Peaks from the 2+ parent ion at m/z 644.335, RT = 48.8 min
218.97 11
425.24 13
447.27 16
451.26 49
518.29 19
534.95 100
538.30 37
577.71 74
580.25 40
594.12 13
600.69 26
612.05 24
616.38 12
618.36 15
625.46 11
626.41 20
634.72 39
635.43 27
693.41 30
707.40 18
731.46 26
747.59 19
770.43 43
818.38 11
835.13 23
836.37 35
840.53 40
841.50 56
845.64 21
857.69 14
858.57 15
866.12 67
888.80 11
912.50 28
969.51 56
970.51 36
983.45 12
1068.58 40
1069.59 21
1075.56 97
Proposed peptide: LVYAAMTIDYK [99%]
Explained intensity: 27%
Cleavages seen: 6 of 10
Neutral mass: 1286.655 Da
Stretches of unproven order: L1-V2, M6-T7, D9-K11
Assignments:
425.24	y3
447.27	b4
518.29	b5
538.30	y4
635.43	precursor-H2O²⁺
770.43	y6
841.50	y7
912.50	y8
1075.56	y9

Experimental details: Recorded for this sample: run type: fraction series; organism: Methanosaeta and Candidatus Velamenicoccus archaeovorus (enrichment culture); material: cells; medium: methanogenic medium with limonene as carbon source; extract: 10 000 S pellet (10kS cells); fraction: gel slice 02. The protease here was trypsin. Data were collected with CID fragmentation on LTQ Orbitrap Velos. Low-resolution MS/MS; allow 0.5 m/z on fragment masses.